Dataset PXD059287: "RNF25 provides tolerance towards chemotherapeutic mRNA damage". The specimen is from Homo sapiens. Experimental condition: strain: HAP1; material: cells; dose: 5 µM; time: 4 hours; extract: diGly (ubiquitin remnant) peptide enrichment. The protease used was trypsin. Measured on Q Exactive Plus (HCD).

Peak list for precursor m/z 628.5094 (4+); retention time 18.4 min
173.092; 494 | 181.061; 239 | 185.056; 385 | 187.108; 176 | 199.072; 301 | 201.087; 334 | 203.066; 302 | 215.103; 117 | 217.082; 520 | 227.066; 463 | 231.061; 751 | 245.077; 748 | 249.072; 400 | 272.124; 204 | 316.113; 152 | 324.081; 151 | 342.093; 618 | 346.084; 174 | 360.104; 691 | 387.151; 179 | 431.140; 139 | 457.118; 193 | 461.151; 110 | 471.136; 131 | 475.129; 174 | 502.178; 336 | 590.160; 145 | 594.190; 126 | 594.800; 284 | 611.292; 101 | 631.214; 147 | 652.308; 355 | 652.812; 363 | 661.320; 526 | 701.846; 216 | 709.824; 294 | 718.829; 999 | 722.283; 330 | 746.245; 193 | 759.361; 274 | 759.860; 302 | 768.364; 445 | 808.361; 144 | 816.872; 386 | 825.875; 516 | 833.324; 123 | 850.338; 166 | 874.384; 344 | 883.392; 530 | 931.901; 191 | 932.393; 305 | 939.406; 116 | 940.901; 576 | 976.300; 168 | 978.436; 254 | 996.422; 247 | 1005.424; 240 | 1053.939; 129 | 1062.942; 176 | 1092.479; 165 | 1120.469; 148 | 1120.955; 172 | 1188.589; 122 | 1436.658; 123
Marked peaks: [(249.072, "y2 +DD"), (594.190, "y5 +TDE"), (722.283, "y6 +K"), (850.338, "y7 +Q"), (978.436, "y8 +K"), (661.320, "y10^2+ +TK[GG]"), (1436.658, "y11 +D"), (718.829, "y11^2+"), (768.364, "y12^2+ +V"), (825.875, "y13^2+ +D"), (883.392, "y14^2+ +D"), (940.901, "y15^2+ +D"), (1005.424, "y16^2+ +E"), (1062.942, "y17^2+ +D"), (272.124, "b3 +AAE"), (387.151, "b4 +D"), (502.178, "b5 +D"), (631.214, "b6 +E"), (746.245, "b7 +D"), (976.300, "b9 +DD"), (231.061, "y2-H2O"), (360.104, "y3-H2O"), (475.129, "y4-H2O"), (833.324, "y7-NH3"), (652.308, "y10-H2O^2+"), (709.824, "y11-H2O^2+"), (759.361, "y12-H2O^2+"), (759.860, "y12-NH3^2+"), (816.872, "y13-H2O^2+"), (874.384, "y14-H2O^2+"), (931.901, "y15-H2O^2+"), (932.393, "y15-NH3^2+"), (996.422, "y16-H2O^2+"), (1053.939, "y17-H2O^2+"), (173.092, "internal-AE-CO"), (187.108, "internal-DV-CO"), (199.072, "internal-DT-H2O"), (201.087, "internal-AE"), (215.103, "internal-DV"), (217.082, "internal-DT"), (227.066, "internal-ED-H2O"), (245.077, "internal-ED"), (316.113, "internal-AED"), (431.140, "internal-AEDD"), (461.151, "internal-TDED"), (652.812, "y10-H2O^2+ 13C")]
Leading candidate: AAEDDEDDDVDTK[GG]KQKTDEDD, 55% or AAEDDEDDDVDTKK[GG]QKTDEDD, 40%
Protein's organism: Homo sapiens